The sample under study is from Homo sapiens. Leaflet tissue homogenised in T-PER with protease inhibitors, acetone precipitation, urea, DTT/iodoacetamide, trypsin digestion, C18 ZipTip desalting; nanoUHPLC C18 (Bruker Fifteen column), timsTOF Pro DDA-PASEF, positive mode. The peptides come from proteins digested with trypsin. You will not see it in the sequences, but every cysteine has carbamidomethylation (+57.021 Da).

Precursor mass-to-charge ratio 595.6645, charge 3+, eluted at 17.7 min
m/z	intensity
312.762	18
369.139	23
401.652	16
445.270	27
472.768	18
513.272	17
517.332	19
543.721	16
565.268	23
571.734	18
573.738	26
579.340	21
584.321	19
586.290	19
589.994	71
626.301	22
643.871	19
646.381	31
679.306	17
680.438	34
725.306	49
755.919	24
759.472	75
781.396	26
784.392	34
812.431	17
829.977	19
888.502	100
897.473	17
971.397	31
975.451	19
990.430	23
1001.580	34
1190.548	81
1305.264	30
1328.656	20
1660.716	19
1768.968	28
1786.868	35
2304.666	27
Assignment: QKQQEAALELEELKK
Match confidence: good
Runners-up: none
Formula: C77H133N21O27
Share of listed intensity explained: 36%
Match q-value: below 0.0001
Source protein: Caldesmon (CALD1, Q05682)
Protein positions: 556-570
Neutral mass: 1783.972 Da
Annotated peaks: 517.332 [y(4)], 646.381 [y(5) +E], 759.472 [y(6) +L], 888.502 [y(7) +E], 1001.580 [y(8) +L], 513.272 [b(4)], 784.392 [b(7) +EAA], 897.473 [b(8) +L], 755.919 [y(13)-H2O 2+], 589.994 [precursor-NH3 3+]